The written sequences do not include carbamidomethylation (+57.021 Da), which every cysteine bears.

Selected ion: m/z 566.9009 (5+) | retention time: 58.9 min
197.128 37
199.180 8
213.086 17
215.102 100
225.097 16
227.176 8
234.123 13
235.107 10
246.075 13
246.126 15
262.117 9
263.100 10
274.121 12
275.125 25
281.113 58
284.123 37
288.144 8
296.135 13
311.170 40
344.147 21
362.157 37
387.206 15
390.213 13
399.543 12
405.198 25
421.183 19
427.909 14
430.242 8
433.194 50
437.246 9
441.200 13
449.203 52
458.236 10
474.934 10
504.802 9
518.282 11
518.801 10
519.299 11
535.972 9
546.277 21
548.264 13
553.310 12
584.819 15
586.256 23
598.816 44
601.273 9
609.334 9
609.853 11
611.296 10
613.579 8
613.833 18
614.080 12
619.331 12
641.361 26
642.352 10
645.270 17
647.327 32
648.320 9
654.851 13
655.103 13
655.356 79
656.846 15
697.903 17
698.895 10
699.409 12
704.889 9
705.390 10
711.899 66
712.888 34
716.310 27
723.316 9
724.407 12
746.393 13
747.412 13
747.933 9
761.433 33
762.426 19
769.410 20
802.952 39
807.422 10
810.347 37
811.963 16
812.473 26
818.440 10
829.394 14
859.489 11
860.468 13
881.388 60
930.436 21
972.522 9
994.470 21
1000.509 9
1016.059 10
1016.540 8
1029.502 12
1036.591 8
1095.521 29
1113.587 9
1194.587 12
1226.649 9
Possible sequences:
1) VDPVNFKLLSHCLLVTLASHHPADF	very strong
Elemental formula: C130H200N34O35S
Calculated mass: 2829.4636 Da
Error: +1.6 ppm
Backbone bonds with an ion: 12 of 24
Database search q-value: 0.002
Cleavage: one end was not made by the enzyme
Matched peaks: 215.102 [b2]; 263.100 [y2-H2O]; 281.113 [y2]; 284.123 [PAD internal]; 296.135 [ASH internal]; 311.170 [PVN internal]; 362.157 [y6^2]; 387.206 [CLL internal]; 390.213 [NFK internal]; 421.183 [HPAD internal]; 433.194 [ASHH internal]; 441.200 [y8^2]; 449.203 [y4]; 458.236 [PVNF internal]; 504.802 [b9-H2O^2]; 548.264 [y10^2]; 586.256 [y5]; 699.409 [PVNFKL internal]; 723.316 [y6]; 769.410 [y20^3]; 807.422 [y21^3]; 810.347 [y7]; 859.489 [b15-H2O^2]; 881.388 [y8]; 994.470 [y9]; 1095.521 [y10]; 1194.587 [y11]

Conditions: The sample: material: lung. Digestion enzyme: trypsin. The fragmentation method was HCD.